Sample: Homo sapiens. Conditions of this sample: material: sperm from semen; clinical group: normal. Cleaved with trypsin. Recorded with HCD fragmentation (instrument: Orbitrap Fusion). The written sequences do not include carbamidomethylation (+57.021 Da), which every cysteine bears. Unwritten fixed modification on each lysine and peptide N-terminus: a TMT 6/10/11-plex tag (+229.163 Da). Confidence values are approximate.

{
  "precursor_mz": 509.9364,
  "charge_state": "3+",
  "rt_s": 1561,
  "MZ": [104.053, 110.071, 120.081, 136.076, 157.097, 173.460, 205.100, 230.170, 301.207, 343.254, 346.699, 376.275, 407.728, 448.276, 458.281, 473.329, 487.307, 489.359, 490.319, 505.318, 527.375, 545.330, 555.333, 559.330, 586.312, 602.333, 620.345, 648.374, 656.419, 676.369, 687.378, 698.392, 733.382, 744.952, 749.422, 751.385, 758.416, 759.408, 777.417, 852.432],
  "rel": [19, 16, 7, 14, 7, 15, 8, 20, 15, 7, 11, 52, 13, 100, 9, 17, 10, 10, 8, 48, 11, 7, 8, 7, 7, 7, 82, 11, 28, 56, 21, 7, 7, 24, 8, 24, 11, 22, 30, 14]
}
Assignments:
  104.053 immonium M
  120.081 immonium F
  230.170 cleaved tag
  301.207 b1
  376.275 y1
  448.276 b2
  487.307 y2-H2O
  505.318 y2
  545.330 b3
  602.333 y3-H2O
  620.345 y3
  648.374 a4
  676.369 b4
  733.382 y4-H2O
  749.422 a5
  751.385 y4
  759.408 b5-H2O
  777.417 b5
  852.432 y5
Leading candidate: AFPMTMDEK [99%]
Chemical formula: C62[13C]8H112N12[15N]2O19S2
Calculated mass: 1526.7879 Da
Backbone bonds with an ion: 8 of 8
Protein match: Cullin-3 (CUL3, Q13618)
Location: 20-28
Taxon: Homo sapiens
Observed mass: 1526.787 Da